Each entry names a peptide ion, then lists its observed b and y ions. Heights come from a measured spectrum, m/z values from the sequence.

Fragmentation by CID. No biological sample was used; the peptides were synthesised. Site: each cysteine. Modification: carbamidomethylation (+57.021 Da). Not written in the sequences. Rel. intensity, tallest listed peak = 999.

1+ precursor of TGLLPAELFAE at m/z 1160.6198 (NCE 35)
pk 482.297 10 [b5]
pk 553.334 30 [b6]
pk 608.293 20 [y5]
pk 682.377 200 [b7]
pk 776.383 999 [y7]
pk 795.461 390 [b8]
pk 889.467 200 [y8]
pk 942.529 759 [b9]
pk 1002.551 20 [y9]
pk 1013.567 869 [b10]

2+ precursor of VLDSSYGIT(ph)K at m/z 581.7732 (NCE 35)
pk 213.160 260 [b2]
pk 328.127 160 [y2]
pk 415.219 50 [b4]
pk 475.697 30 [y8 2+]
pk 498.232 120 [y4]
pk 502.251 50 [b5]
pk 661.296 130 [y5]
pk 665.314 50 [b6]
pk 722.336 10 [b7]
pk 748.328 80 [y6]
pk 835.360 220 [y7]
pk 950.387 999 [y8]
pk 1016.434 20 [b9]
pk 1063.471 50 [y9]

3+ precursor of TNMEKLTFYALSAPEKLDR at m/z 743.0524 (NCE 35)
pk 266.166 10 [y4 2+]
pk 290.146 10 [y2]
pk 302.642 90 [b5 2+]
pk 359.184 20 [b6 2+]
pk 379.214 100 [y6 2+]
pk 403.230 30 [y3]
pk 409.707 10 [b7 2+]
pk 414.732 70 [y7 2+]
pk 458.248 50 [y8 2+]
pk 476.181 20 [b4]
pk 483.242 30 [b8 2+]
pk 514.790 70 [y9 2+]
pk 531.325 80 [y4]
pk 550.309 80 [y10 2+]
pk 564.773 30 [b9 2+]
pk 600.292 70 [b10 2+]
pk 604.276 130 [b5]
pk 631.841 100 [y11 2+]
pk 656.834 50 [b11 2+]
pk 660.367 999 [y5]
pk 700.350 80 [b12 2+]
pk 705.375 639 [y12 2+]
pk 717.360 150 [b6]
pk 735.869 20 [b13 2+]
pk 755.899 300 [y13 2+]
pk 757.420 390 [y6]
pk 784.395 40 [b14 2+]
pk 812.441 579 [y14 2+]
pk 818.408 40 [b7]
pk 828.457 150 [y7]
pk 848.916 40 [b15 2+]
pk 876.488 20 [y15 2+]
pk 912.964 30 [b16 2+]
pk 915.489 210 [y8]
pk 941.009 40 [y16 2+]
pk 965.476 70 [b8]
pk 969.506 50 [b17 2+]
pk 1006.530 10 [y17 2+]
pk 1027.019 50 [b18 2+]
pk 1028.573 100 [y9]
pk 1063.551 30 [y18 2+]
pk 1099.611 50 [y10]
pk 1128.539 20 [b9]
pk 1199.577 30 [b10]
pk 1312.661 20 [b11]
pk 1399.693 10 [b12]
pk 1470.730 10 [b13]

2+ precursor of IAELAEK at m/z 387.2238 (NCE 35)
pk 147.113 10 [y1]
pk 185.128 330 [b2]
pk 276.155 20 [y2]
pk 314.171 60 [b3]
pk 347.193 60 [y3]
pk 427.255 20 [b4]
pk 460.277 130 [y4]
pk 589.319 999 [y5]
pk 627.335 20 [b6]
pk 660.356 490 [y6]

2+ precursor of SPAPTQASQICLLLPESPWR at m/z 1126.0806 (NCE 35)
pk 458.251 30 [y3]
pk 545.283 100 [y4]
pk 635.834 10 [y10 2+]
pk 653.325 20 [b7]
pk 740.357 10 [b8]
pk 771.378 999 [y6]
pk 868.416 20 [b9]
pk 884.462 290 [y7]
pk 981.500 60 [b10]
pk 997.547 70 [y8]
pk 998.520 160 [y17 2+]
pk 1034.038 30 [y18 2+]
pk 1082.565 20 [y19 2+]
pk 1110.631 40 [y9]
pk 1254.615 40 [b12]
pk 1270.661 120 [y10]
pk 1367.699 110 [b13]
pk 1383.745 60 [y11]
pk 1480.783 300 [b14]
pk 1511.804 20 [y12]
pk 1598.836 60 [y13]
pk 1669.873 40 [y14]
pk 1706.878 20 [b16]

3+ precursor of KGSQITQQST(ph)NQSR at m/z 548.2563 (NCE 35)
pk 175.119 80 [y1]
pk 186.124 10 [b2]
pk 201.111 20 [b4 2+]
pk 257.653 20 [b5 2+]
pk 262.151 160 [y2]
pk 273.156 30 [b3]
pk 308.177 50 [b6 2+]
pk 343.137 20 [y5 2+]
pk 372.206 60 [b7 2+]
pk 386.653 170 [y6 2+]
pk 390.210 170 [y3]
pk 401.214 80 [b4]
pk 436.235 170 [b8 2+]
pk 450.682 250 [y7 2+]
pk 479.751 330 [b9 2+]
pk 504.252 999 [y4]
pk 514.298 400 [b5]
pk 565.235 330 [y9 2+]
pk 570.258 50 [b10 2+]
pk 615.346 210 [b6]
pk 621.777 80 [y10 2+]
pk 627.280 110 [b11 2+]
pk 685.266 210 [y5]
pk 691.309 290 [b12 2+]
pk 729.323 30 [y12 2+]
pk 734.825 210 [b13 2+]
pk 743.405 230 [b7]
pk 757.833 60 [y13 2+]
pk 772.299 300 [y6]
pk 871.463 110 [b8]
pk 900.357 30 [y7]
pk 958.495 20 [b9]

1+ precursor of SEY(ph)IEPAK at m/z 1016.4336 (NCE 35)
pk 315.203 999 [y3]
pk 444.245 280 [y4]
pk 460.112 869 [b3]
pk 557.329 300 [y5]
pk 573.196 500 [b4]
pk 702.238 719 [b5]
pk 799.291 70 [b6]
pk 800.359 929 [y6]
pk 870.328 629 [b7]
pk 929.402 10 [y7]

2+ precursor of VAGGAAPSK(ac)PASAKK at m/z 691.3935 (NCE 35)
pk 285.156 10 [b4]
pk 356.193 50 [b5]
pk 427.230 120 [b6]
pk 433.277 20 [y4]
pk 478.282 70 [y9 2+]
pk 504.314 10 [y5]
pk 513.801 80 [y10 2+]
pk 549.319 20 [y11 2+]
pk 577.830 50 [y12 2+]
pk 601.367 240 [y6]
pk 606.341 260 [y13 2+]
pk 611.315 10 [b8]
pk 641.859 100 [y14 2+]
pk 771.472 30 [y7]
pk 781.420 80 [b9]
pk 858.504 30 [y8]
pk 949.510 20 [b11]
pk 955.557 999 [y9]
pk 1026.594 190 [y10]
pk 1097.631 20 [y11]
pk 1107.579 20 [b13]
pk 1211.674 20 [y13]
pk 1235.674 10 [b14]

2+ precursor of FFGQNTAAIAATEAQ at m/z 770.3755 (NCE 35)
pk 347.156 30 [y3]
pk 448.204 130 [y4]
pk 480.224 20 [b4]
pk 519.241 220 [y5]
pk 590.278 999 [y6]
pk 594.267 20 [b5]
pk 695.315 30 [b6]
pk 703.362 210 [y7]
pk 837.389 130 [b8]
pk 845.436 40 [y9]
pk 946.484 20 [y10]
pk 950.473 919 [b9]
pk 1021.510 330 [b10]
pk 1060.527 30 [y11]
pk 1092.547 190 [b11]
pk 1193.595 50 [b12]
pk 1322.638 90 [b13]
pk 1392.675 50 [y14]
pk 1393.675 150 [b14]

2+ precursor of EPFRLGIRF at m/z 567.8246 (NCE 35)
pk 381.243 20 [y6 2+]
pk 454.777 30 [y7 2+]
pk 485.285 280 [b8 2+]
pk 492.293 50 [y4]
pk 503.303 999 [y8 2+]
pk 605.377 40 [y5]